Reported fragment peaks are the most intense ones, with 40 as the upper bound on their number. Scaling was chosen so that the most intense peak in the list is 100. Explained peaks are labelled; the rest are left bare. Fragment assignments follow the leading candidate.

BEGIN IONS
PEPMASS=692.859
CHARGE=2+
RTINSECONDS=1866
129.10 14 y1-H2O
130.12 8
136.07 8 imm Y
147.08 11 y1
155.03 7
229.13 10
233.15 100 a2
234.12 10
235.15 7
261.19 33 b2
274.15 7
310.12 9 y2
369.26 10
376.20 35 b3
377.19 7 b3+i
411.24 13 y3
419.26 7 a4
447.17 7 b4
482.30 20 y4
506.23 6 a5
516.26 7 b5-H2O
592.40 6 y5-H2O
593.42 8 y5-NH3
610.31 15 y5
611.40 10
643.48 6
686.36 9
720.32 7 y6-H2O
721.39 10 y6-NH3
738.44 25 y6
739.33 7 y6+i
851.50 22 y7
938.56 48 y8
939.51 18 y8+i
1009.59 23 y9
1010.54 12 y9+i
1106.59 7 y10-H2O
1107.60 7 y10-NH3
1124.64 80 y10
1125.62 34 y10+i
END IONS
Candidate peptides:
#1 FLDASIQQATYK (99%)
Modifications: none | Formula: C63H97N15O20 | Theoretical neutral mass: 1383.7034 Da | Matched intensity: 88% | Bonds covered: 10 of 11 | Species: Ruminiclostridium cellulolyticum | Neutral mass: 1383.703 Da | Residues whose order the peaks leave open: F1-L2

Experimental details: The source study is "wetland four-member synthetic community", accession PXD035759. Sample details: organism: Ruminiclostridium cellulolyticum + Desulfovibrio vulgaris + Methanospirillum hungatei + Methanosaeta concilii; strain: H10 + Hildenborough + JF-1 + GP6; material: cells (quad-culture cell pellet); medium: modified VM medium with 10 g/L cellulose. Digestion was done with trypsin. Measured on LTQ Orbitrap Elite (HCD). MS2 resolution: low (0.5 m/z tolerance).